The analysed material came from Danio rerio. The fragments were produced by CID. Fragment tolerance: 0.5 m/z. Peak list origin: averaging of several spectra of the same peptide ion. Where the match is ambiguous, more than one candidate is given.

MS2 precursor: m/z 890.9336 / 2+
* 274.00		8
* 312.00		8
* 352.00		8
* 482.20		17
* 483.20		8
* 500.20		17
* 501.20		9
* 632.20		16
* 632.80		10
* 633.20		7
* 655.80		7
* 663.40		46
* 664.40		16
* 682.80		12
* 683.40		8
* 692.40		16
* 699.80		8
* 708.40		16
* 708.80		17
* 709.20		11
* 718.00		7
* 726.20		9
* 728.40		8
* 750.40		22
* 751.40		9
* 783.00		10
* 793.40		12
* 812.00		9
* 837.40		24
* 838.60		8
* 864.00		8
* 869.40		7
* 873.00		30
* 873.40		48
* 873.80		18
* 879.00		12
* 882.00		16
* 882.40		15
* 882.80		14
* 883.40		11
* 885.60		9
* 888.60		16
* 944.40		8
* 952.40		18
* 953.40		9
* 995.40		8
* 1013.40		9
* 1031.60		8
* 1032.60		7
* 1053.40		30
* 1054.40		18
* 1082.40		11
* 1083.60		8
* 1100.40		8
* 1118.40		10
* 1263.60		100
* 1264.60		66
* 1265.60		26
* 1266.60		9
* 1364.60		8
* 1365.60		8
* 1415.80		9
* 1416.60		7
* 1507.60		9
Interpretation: DTLSTPITDSSPYEVR
Confidence in the match: confident
Alternative assignments: none in contention
Calculated mass: 1779.8527 Da; Protein: N-acyl-aromatic-L-amino acid amidohydrolase (carboxylate-forming) B (acy3.2, Q6DHQ3); Position in protein: 76-91; Order not fixed by the main ion series: D1-T2, L3-S4, P6-I7, P12-E14, V15-R16
Interpreted peaks:
1263.60 y11
1264.60 y11+i
663.40 y5
1053.40 y9
837.40 y7
750.40 y6
952.40 y8
1054.40 y9+i
500.20 b5-H2O
882.00 parent-H2O(2+)
664.40 y5+i
682.80 y12(2+)
1118.40 b11
783.00 y14(2+)
1013.40 b10-H2O
953.40 y8+i
751.40 y6+i
1507.60 b14
1364.60 y12
1100.40 b11-H2O
1031.60 b10
838.60 y7+i
944.40 b9
1365.60 y12+i
312.00 b3-H2O
728.40 b7